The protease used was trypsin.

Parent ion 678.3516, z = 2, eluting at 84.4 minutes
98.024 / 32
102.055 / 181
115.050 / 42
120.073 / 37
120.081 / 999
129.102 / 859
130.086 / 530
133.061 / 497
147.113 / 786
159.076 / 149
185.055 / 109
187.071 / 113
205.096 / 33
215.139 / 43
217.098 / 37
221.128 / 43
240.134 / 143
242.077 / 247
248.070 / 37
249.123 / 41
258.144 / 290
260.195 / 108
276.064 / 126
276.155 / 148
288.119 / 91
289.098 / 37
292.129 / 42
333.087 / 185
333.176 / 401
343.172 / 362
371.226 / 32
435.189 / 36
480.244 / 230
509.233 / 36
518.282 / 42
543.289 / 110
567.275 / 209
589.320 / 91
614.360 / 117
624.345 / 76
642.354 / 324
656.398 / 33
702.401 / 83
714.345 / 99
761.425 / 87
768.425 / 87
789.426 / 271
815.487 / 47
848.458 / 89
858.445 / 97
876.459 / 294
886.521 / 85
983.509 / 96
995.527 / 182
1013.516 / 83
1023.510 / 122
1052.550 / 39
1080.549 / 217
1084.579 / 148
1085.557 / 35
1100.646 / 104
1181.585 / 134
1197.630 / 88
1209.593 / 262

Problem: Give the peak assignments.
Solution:
102.06,immonium E
120.08,immonium F
129.10,y1-H2O
130.09,y1-NH3
147.11,y1
159.08,internal-AD-CO
187.07,internal-AD
205.10,internal-FG
258.14,y2-H2O
276.16,y2
292.13,internal-SFG
333.18,y3
343.17,b3
480.24,y4
543.29,b5
567.28,y5
614.36,a6
624.35,b6-H2O
642.35,b6
714.35,y6
761.43,a7
789.43,b7
848.46,a8
858.45,b8-H2O
876.46,b8
995.53,y9-H2O
1013.52,y9
1023.51,b9
1052.55,a10
1080.55,b10
1181.59,y11-H2O
1209.59,b11

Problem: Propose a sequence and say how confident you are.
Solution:
1. RADLSVFSFGEK - firm
Probably co-isolated: DC(+57.02)GAFTGEITSQHLEELK [z=3] - y2 260.20, b2 276.06, b3 333.09, y4 518.28, y6 768.43, y8 983.51